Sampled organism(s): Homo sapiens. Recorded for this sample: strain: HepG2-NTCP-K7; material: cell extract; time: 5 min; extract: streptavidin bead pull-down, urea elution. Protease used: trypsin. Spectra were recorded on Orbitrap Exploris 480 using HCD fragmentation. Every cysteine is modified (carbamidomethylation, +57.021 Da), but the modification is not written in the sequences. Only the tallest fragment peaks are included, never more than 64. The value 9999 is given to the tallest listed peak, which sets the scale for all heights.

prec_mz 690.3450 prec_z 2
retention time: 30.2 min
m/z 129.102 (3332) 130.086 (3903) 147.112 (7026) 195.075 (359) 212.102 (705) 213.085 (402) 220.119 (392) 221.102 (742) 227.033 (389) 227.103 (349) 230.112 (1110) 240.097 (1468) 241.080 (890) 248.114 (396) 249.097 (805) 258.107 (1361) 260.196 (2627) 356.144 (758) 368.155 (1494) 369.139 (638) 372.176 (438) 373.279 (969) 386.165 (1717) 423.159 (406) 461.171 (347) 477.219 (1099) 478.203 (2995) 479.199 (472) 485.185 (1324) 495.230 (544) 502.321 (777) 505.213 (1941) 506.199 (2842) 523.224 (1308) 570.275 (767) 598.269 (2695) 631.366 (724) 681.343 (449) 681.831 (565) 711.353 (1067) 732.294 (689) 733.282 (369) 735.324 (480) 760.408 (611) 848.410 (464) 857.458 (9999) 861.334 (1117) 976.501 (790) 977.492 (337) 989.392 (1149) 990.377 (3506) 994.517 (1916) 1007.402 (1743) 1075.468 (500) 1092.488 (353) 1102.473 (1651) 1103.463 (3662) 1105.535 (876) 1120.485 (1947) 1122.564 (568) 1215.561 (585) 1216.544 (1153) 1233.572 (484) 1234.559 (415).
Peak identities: y1 +K (147.112) | y2 +I (260.196) | y3 +L (373.279) | y4 +E (502.321) | y5 +E (631.366) | y6 +E (760.408) | y7 +P (857.458) | y8 +H (994.517) | y9 +Q (1122.564) | b2 +QE (258.107) | b3 +Q (386.165) | b4 +H (523.224) | b8 (1007.402) | b9 +L (1120.485) | b10 +I (1233.572) | y1-18 (129.102) | y1-17 (130.086) | y8-18 (976.501) | y8-17 (977.492) | b2-18 (240.097) | b2-17 (241.080) | b3-18 (368.155) | b3-17 (369.139) | b4-18 (505.213) | b4-17 (506.199) | b6-17 (732.294) | b7-17 (861.334) | b8-18 (989.392) | b8-17 (990.377) | b9-18 (1102.473) | b9-17 (1103.463) | b10-18 (1215.561) | b10-17 (1216.544) | a2 (230.112) | a4 (495.230) | a9 (1092.488) | precursor-17^2 (681.831) | PE internal (227.103) | PEE internal (356.144) | EEL internal (372.176) | PEEE internal (485.185) | PEEEL internal (598.269) | PEEELI internal (711.353)
Likeliest peptide: QEQHPEEELIK
Probability correct: 99%
Also possible: nothing close
Monoisotopic mass: 1378.6729 Da
Precursor error: +1.9 ppm
Explained intensity: 84%
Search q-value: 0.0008
Peptide ends: one end was not made by the enzyme
Order taken from the database: Q1-E2